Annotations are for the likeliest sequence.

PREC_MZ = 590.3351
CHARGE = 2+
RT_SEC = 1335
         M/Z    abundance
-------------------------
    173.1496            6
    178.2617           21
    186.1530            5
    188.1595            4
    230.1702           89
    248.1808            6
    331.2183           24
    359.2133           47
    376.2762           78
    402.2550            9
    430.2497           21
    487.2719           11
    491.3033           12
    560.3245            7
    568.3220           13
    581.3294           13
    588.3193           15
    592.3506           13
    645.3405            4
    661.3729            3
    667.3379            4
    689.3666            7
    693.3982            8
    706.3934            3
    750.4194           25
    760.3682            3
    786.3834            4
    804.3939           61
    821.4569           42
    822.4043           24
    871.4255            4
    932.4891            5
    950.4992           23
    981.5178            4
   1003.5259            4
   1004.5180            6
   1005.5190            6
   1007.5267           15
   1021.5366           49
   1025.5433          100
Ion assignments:
- 230.1702: tag ion
- 331.2183: a1
- 359.2133: b1
- 376.2762: y1
- 402.2550: a2
- 430.2497: b2
- 487.2719: b3
- 491.3033: y2
- 560.3245: a4
- 581.3294: precursor-H2O 2+
- 588.3193: b4
- 592.3506: y3
- 661.3729: a5
- 689.3666: b5
- 693.3982: y4
- 750.4194: y5
- 786.3834: b6-H2O
- 804.3939: b6
- 821.4569: y6
Candidate sequences: {"[+229.1629]-EAGTTDK[+229.1629]": 0.99}
Formula: C44[13C]8H88N10[15N]2O18 | Theoretical neutral mass: 1178.6549 Da | Precursor mass error: +0.7 ppm | Matched intensity: 61% | Backbone bonds with an ion: 6 of 6 | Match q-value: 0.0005 | Precursor neutral mass: 1178.656 Da | Order not shown by the fragments: none

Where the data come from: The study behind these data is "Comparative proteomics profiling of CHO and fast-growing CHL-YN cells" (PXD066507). The sample material stems from Cricetulus griseus. Recorded for this sample: tmt channels: CHO-K1-IgG cells, CHL-YN-IgG cells, lung tissue (triplicates); fraction: 12. The digesting enzyme was trypsin. Peptides were fragmented with HCD and the spectra were recorded on Orbitrap Fusion Lumos.